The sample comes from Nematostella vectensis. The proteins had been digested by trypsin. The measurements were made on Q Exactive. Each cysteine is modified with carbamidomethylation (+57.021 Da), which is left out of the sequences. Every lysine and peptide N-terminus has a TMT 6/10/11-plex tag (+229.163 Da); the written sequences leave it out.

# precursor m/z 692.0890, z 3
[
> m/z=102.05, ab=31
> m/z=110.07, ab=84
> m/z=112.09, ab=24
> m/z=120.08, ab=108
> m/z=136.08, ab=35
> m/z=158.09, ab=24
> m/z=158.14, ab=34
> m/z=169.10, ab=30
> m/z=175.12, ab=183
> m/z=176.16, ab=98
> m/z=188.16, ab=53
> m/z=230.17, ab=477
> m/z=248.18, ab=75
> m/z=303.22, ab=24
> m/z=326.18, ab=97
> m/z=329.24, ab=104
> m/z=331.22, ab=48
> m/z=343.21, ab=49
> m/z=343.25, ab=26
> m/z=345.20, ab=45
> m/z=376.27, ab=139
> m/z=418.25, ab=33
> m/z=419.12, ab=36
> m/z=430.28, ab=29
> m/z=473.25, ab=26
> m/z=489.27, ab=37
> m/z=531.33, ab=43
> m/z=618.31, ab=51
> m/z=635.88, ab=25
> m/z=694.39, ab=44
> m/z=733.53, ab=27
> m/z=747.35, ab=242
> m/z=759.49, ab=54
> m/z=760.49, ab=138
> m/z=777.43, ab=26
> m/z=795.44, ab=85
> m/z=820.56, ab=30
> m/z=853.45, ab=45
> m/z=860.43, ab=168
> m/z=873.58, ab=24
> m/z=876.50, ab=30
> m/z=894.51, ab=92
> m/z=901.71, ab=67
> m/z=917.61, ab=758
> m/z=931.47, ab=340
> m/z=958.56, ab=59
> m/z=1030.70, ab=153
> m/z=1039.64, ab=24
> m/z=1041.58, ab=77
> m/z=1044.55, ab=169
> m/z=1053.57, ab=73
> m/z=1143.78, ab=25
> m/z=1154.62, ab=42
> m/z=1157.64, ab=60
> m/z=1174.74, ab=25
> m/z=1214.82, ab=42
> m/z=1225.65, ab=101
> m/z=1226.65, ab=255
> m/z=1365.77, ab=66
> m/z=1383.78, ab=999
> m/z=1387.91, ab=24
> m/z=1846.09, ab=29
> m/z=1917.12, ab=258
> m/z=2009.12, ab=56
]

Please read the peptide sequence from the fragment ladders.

Since the precursor at m/z 692.0890 has charge 3+, its neutral mass is 2073.245 Da.

y series read C-terminus first; origin at water plus a proton (19.018):
y1 376.27: +357.25 = K(+229.16)
y2 733.53: +357.26 = K(+229.16)
y3 820.56: +87.03 = S
y4 917.61: +97.05 = P
y5 1030.70: +113.09 = L/I
y6 1143.78: +113.08 = L/I
y7 1214.82: +71.04 = A
From: last y ion; to: whole peptide (MH+); difference: 859.43 = an unread stretch

b fragments, read from the N-terminus, starting with one proton (1.007):
b1 329.24: +328.23 = V with the terminal +229.16
b2 489.27: +160.03 = C(+57.02)
b3 618.31: +129.04 = E
b4 747.35: +129.04 = E
b5 860.43: +113.08 = L/I
b6 931.47: +71.04 = A
b7 1044.55: +113.08 = L/I
b8 1157.64: +113.09 = L/I

matched_peptide = VCEEIAIIPSKK; calculated_mass = 2073.248 Da. Note that the steps do not separate L from I.

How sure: 0.99
Annotation: 102.05 [immonium E] | 230.17 [whole tag] | 329.24 [b1] | 376.27 [y1] | 419.12 [int. CEE] | 489.27 [b2] | 618.31 [b3] | 733.53 [y2] | 747.35 [b4] | 820.56 [y3] | 860.43 [b5] | 917.61 [y4] | 931.47 [b6] | 1030.70 [y5] | 1044.55 [b7] | 1143.78 [y6] | 1157.64 [b8] | 1214.82 [y7]